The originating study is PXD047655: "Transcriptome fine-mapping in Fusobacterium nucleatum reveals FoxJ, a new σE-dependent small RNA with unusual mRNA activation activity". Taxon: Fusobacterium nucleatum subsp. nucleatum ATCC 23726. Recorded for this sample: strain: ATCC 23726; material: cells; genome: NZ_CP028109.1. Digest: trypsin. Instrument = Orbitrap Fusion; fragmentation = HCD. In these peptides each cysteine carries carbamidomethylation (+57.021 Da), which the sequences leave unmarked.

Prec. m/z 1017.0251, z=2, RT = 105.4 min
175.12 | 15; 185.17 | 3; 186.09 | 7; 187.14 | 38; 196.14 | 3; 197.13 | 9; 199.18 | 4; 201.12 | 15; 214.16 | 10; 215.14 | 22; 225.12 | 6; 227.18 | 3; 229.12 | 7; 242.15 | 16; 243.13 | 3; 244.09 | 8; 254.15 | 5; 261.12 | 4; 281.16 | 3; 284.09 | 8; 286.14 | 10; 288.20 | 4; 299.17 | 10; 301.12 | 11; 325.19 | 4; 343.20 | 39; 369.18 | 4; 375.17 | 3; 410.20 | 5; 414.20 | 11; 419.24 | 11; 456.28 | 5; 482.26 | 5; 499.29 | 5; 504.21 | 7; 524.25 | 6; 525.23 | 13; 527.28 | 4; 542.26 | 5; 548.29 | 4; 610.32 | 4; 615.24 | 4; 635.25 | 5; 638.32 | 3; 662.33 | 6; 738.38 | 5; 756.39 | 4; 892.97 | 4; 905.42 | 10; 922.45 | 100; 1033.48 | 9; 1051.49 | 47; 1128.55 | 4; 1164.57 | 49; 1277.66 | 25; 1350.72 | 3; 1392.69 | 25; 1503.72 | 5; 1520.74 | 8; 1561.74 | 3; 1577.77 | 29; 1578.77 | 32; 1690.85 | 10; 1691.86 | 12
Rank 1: TIQLGQDIIEPYNEMIR (0.99)
PTMs: none; Molecular formula: C89H145N23O29S; Calculated monoisotopic mass: 2032.0299 Da; Precursor error: +2.8 ppm; Backbone bonds with an ion: 14 of 16; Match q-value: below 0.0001; Protein: Autotransporter domain-containing protein (HMPREF0397_1624, D5REI9); Location: 1870-1886; Species: Fusobacterium nucleatum; Measured neutral mass: 2032.036 Da
Annotation:
  175.12 y1
  288.20 y2
  419.24 y3
  548.29 y4
  662.33 y5
  922.45 y7
  1051.49 y8
  1164.57 y9
  1277.66 y10
  1392.69 y11
  1520.74 y12
  1577.77 y13
  1690.85 y14
  215.14 b2
  343.20 b3
  456.28 b4
  756.39 b7
  905.42 y7-NH3
  1033.48 y8-H2O
  1503.72 y12-NH3
  197.13 b2-H2O
  325.19 b3-H2O
  738.38 b7-H2O
  187.14 a2
  186.09 internal-GQ
  199.18 internal-II-CO
  201.12 internal-DI-CO
  214.16 internal-IQ-CO
  225.12 internal-IE-H2O
  227.18 internal-II
  229.12 internal-DI
  242.15 internal-IQ
  243.13 internal-IE
  244.09 internal-QD
  261.12 internal-PY
  299.17 internal-QLG
  301.12 internal-GQD
  375.17 internal-PYN
  414.20 internal-LGQD
  504.21 internal-EPYN
  635.25 internal-PYNEM
  1578.77 y13 13C
  1691.86 y14 13C